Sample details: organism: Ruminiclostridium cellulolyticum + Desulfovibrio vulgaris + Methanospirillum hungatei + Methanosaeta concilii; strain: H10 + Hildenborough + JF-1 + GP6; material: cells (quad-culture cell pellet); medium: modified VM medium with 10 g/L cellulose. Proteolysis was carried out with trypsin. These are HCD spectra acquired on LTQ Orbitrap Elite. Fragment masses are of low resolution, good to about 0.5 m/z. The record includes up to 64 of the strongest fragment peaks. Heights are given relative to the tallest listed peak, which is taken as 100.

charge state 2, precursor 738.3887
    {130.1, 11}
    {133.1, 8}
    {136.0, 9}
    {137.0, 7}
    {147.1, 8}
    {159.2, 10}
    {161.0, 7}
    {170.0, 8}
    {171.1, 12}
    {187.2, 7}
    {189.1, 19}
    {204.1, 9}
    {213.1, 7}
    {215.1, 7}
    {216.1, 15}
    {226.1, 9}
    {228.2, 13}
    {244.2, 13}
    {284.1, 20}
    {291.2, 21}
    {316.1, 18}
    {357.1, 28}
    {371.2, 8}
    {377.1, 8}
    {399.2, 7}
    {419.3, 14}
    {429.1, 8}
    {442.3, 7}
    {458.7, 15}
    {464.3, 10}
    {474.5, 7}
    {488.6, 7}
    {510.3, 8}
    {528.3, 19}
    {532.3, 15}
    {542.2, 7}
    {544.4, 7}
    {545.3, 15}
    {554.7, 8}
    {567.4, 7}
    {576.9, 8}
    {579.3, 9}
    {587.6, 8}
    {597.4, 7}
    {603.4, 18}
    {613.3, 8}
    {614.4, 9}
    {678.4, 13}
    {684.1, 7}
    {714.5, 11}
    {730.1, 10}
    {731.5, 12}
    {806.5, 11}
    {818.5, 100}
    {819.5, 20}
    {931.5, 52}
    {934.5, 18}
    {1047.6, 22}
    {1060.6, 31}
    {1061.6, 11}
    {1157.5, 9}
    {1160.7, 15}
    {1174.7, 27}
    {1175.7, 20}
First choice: STLNEISQALQSGK
Confidence: 0.99
Modified residues: none; Formula: C61H106N18O24; Calculated mass: 1474.7627 Da; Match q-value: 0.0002; Protein match: Methionine synthase B12-binding module cap domain protein (Ccel_3199, B8I0G3); Residues: 2-15; Organism: Ruminiclostridium cellulolyticum; Observed mass: 1474.763 Da; Stretches of unproven order: S1-T2
Fragment annotation: 130.1 (y1-NH3) | 147.1 (y1) | 161.0 (a2) | 171.1 (b2-H2O) | 187.2 (y2-NH3) | 189.1 (b2) | 204.1 (y2) | 284.1 (b3-H2O) | 291.2 (y3) | 399.2 (b4-NH3) | 419.3 (y4) | 528.3 (b5-NH3) | 532.3 (y5) | 545.3 (b5) | 603.4 (y6) | 731.5 (y7) | 818.5 (y8) | 819.5 (y8 isotope) | 931.5 (y9) | 1060.6 (y10) | 1061.6 (y10 isotope) | 1174.7 (y11) | 1175.7 (y11 isotope)